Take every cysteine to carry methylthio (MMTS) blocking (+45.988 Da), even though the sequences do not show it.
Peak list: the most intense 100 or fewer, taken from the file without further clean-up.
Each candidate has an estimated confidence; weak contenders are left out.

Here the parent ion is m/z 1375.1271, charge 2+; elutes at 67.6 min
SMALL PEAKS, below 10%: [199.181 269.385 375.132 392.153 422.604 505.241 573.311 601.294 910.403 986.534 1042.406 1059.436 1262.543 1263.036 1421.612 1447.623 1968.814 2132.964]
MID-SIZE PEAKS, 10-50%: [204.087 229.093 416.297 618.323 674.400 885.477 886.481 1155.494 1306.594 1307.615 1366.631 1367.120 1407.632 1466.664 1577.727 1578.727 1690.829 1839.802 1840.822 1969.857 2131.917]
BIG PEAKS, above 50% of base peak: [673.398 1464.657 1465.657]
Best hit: LLNNYYECLIGTGNCTPDGAELKR
Reliability: strong
Other contenders: none found
Calculated monoisotopic mass: 2748.2380 Da; Precursor mass error: +0.6 ppm; Bond coverage: 11 of 23; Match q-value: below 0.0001; Source protein: Chemosensory protein 4 (CSP4, A0A7T3R153); Residues: 66-89; Protein's organism: Diaphorina citri; Stretches of unproven order: L1-Y5, Y6-E7, G13-C15, P17-D18, G19-E21, L22-R24
Labelled peaks:
416.30	y3+
673.40	y6+
885.48	y8+
986.53	y9+
1306.59	y12+
1407.63	y13+
1464.66	y14+
1577.73	y15+
1690.83	y16+
1839.80	y17+
2131.92	y19+
618.32	b5+
1059.44	b8+
1447.62	y14-NH3+
601.29	b5-NH3+
1042.41	b8-NH3+
1155.49	b9-NH3+
199.18	a2+
1366.63	precursor-NH3++
229.09	internal NN
392.15	internal NNY
505.24	internal LNNY
674.40	y6+ 13C
886.48	y8+ 13C
1465.66	y14+ 13C
1466.66	y14+ 13C2
1578.73	y15+ 13C

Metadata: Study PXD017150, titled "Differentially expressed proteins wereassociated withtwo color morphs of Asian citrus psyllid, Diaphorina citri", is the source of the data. Organism of origin: Diaphorina citri. Digestion protease: trypsin. The mass spectrometer was Q Exactive.